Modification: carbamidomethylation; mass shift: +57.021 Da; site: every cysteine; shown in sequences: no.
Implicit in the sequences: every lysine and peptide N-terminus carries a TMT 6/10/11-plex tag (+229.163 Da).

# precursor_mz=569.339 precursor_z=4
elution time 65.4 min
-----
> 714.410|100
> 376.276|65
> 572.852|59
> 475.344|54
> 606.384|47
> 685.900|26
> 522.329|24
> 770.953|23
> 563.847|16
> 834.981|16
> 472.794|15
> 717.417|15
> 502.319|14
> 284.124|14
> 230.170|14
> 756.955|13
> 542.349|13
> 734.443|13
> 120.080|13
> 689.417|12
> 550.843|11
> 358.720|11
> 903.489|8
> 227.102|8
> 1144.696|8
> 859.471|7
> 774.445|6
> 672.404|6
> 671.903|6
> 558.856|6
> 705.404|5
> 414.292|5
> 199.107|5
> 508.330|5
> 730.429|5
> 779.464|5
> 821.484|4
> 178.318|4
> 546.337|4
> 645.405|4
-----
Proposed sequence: DLKEVTPEGLQMVK, 99%
Mods: only the fixed ones
Theoretical neutral mass: 2273.3273 Da
Share of listed intensity explained: 76%
Bond coverage: 9 of 13
Species: Homo sapiens
Neutral mass: 2273.327 Da
Interpreted peaks: 376.276 y1; 475.344 y2; 606.384 y3; 734.443 y4; 472.794 b4(2+); 522.329 b5(2+); 1144.696 b6; 572.852 b6(2+); 685.900 b8(2+); 714.410 b9(2+); 770.953 b10(2+); 834.981 b11(2+); 717.417 y4-17; 563.847 b6-18(2+); 705.404 b9-18(2+); 199.107 int(TP); 227.102 int(PE); 284.124 int(PEG); 230.170 whole tag

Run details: Taxon: Homo sapiens. Sample details: material: cultured cells. Proteins were proteolysed with trypsin. Which instrument and fragmentation? Orbitrap Fusion Lumos and HCD.